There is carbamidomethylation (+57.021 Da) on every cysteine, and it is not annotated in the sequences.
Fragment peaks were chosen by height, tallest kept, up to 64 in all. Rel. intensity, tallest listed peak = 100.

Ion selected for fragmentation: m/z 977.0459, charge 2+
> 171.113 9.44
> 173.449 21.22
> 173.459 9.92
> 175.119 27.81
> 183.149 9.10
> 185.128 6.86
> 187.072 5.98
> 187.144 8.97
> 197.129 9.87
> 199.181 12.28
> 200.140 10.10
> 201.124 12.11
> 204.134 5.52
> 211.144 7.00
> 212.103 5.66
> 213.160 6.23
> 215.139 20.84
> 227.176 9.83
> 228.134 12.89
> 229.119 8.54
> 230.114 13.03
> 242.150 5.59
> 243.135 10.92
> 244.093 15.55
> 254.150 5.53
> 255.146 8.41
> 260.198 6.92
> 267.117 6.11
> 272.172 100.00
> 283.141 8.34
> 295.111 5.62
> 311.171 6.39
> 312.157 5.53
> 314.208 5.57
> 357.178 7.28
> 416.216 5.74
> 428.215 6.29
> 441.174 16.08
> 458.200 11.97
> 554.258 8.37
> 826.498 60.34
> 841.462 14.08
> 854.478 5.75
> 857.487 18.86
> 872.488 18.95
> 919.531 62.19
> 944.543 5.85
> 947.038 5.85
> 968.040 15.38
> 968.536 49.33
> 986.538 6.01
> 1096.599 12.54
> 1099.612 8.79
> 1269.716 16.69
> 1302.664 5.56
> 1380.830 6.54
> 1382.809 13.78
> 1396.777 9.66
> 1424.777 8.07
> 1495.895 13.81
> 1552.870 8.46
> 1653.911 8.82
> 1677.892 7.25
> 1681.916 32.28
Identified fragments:
171.11 → internal IG
175.12 → y1
187.07 → b2
199.18 → internal II-28
215.14 → internal LE-28
227.18 → internal II
243.14 → internal LE
255.15 → y2-17
272.17 → y2
441.17 → b4-17
458.20 → b4
554.26 → b5-17
826.50 → y15(2+)
841.46 → b16(2+)
854.48 → b8
857.49 → y8
919.53 → y17(2+)
968.04 → prec-18(2+)
968.54 → prec-17(2+)
986.54 → y9
1096.60 → b10
1099.61 → y10
1269.72 → y12
1382.81 → y13
1396.78 → a14
1424.78 → b14
1495.90 → y14
1552.87 → b15
1653.91 → a16
1681.92 → b16
Match: DADRIIGLLEASGIKEPR (confidence 0.99)
Formula: C84H145N25O28
Explained intensity: 68%
Backbone bonds with an ion: 13 of 17
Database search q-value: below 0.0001
Protein: Septum site-determining protein MinD (minD, D5RC51)
Location: 152-169
Measured neutral mass: 1952.077 Da
Order not fixed by the main ion series: G7-L8, A11-I14

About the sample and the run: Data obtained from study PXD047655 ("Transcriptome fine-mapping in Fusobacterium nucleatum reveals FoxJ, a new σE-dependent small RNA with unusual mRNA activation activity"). The specimen is from Fusobacterium nucleatum subsp. nucleatum ATCC 23726. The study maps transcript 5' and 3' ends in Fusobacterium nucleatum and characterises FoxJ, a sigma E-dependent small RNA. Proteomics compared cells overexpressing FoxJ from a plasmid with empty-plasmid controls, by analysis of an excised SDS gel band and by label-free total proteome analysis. Digested with trypsin. Peptides were fragmented with HCD and the spectra were recorded on Orbitrap Fusion.